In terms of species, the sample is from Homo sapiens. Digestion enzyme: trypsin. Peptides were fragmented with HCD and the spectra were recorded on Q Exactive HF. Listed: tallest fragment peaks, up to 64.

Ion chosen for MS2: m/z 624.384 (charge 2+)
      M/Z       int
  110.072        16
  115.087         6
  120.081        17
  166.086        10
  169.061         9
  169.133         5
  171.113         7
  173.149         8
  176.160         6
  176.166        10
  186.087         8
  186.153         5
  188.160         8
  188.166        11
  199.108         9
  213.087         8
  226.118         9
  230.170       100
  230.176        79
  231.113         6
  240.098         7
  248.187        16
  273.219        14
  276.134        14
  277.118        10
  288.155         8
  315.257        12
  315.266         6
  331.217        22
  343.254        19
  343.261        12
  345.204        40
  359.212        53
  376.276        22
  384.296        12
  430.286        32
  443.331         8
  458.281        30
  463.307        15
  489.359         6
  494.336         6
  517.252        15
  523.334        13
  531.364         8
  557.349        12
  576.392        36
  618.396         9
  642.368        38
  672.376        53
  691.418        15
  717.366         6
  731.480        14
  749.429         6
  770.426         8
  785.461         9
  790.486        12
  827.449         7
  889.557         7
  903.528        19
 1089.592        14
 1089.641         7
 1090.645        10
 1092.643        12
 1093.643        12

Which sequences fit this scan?
(tmt)-EVVDLSK(tmt)
Confidence: 99%

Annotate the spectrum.
whole tag (230.17), a1 (331.22), b1 (359.21), y1 (376.28), a2 (430.29), b2 (458.28), y2 (463.31), b3 (557.35), y3 (576.39), b4 (672.38), y4 (691.42), b5 (785.46), y5 (790.49), y6 (889.56)

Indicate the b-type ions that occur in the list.
b1, b2, b3, b4 and b5.

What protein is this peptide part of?
Uveal autoantigen with coiled-coil domains and ankyrin repeats (UACA, Q9BZF9), residues 1222 to 1228.

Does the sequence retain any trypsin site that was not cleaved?
None present.

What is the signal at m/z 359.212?
For m/z 359.212, the assignment is b1: the first residue (E), charge 1+.